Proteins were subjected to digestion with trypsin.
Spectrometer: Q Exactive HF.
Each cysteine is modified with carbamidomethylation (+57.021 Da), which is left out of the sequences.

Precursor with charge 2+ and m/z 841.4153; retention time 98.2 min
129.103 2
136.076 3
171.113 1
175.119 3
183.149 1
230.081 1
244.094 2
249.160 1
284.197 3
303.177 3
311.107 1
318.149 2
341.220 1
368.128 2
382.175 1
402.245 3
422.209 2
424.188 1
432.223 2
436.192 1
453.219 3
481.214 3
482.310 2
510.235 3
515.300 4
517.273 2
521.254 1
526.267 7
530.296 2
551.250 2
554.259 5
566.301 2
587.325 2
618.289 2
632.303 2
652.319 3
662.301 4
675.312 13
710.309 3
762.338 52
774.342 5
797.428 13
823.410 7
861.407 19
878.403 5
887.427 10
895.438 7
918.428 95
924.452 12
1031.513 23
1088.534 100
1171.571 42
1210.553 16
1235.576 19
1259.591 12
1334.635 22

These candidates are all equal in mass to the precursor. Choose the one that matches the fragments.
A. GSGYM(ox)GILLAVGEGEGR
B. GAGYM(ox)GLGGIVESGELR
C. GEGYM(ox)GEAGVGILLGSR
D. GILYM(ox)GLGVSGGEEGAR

(D)

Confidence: near certain
Labelled peaks: y1 +R at 175.119 | y3 +GA at 303.177 | y4 +E at 432.223 | y6 +GE at 618.289 | y7 +G at 675.312 | y8 +S at 762.338 | y9 +V at 861.407 | y10 +G at 918.428 | y11 +L at 1031.513 | y12 +G at 1088.534 | y13 +M(ox) at 1235.576 | b2 +GI at 171.113 | b3 +L at 284.197 | y13-CH4SO at 1171.571 | y14-CH4SO at 1334.635 | b5-CH4SO at 530.296 | internal GGE at 244.094 | internal YM(ox) at 311.107 | internal M(ox)GL at 318.149 | internal YM(ox)G at 368.128 | internal LYM(ox) at 424.188 | internal LYM(ox)G at 481.214 | immonium Y at 136.076